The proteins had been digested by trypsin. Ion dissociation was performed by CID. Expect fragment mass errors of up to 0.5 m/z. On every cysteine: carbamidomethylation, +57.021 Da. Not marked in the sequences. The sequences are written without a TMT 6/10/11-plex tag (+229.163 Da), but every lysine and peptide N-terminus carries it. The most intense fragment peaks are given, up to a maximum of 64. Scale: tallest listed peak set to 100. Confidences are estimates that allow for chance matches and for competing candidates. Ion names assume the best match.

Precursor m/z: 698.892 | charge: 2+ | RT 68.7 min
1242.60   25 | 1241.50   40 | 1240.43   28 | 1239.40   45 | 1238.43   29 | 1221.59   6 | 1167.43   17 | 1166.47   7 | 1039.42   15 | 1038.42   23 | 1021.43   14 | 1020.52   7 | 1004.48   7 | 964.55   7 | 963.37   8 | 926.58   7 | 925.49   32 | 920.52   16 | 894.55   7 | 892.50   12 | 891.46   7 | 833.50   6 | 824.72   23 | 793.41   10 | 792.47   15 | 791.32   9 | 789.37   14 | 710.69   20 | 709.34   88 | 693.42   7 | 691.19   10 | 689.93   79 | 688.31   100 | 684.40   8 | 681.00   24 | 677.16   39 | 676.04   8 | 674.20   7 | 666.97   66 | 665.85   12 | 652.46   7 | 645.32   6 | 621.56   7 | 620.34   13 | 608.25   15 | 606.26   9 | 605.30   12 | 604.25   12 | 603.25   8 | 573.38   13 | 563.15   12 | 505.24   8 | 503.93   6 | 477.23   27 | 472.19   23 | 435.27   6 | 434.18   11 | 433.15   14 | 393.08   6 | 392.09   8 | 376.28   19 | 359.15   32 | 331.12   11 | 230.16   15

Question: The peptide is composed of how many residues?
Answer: 8 amino acid residues.

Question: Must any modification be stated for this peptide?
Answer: No reportable modification.

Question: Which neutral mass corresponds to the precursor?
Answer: First m/z − 1.00728, then × 2: 1395.769 Da.

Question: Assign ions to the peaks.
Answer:
376.28,y1
477.23,y2
608.25,y3
709.34,y4
925.49,y6
1038.42,y7
359.15,b1
472.19,b2
573.38,b3
688.31,b4
789.37,b5
920.52,b6
1021.43,b7
1020.52,y7-18
331.12,a1
689.93,p-18(2+)
926.58,y6 M+1
1039.42,y7 M+1

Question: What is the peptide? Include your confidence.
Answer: ELTDTMTK [0.99]

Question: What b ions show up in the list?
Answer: b1, b2, b3, b4, b5, b6 and b7.

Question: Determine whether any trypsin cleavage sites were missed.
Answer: Zero missed sites.

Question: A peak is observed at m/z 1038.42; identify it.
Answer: m/z 1038.42 is due to y7, that is, the last 7 residues (LTDTMTK), charge 1+.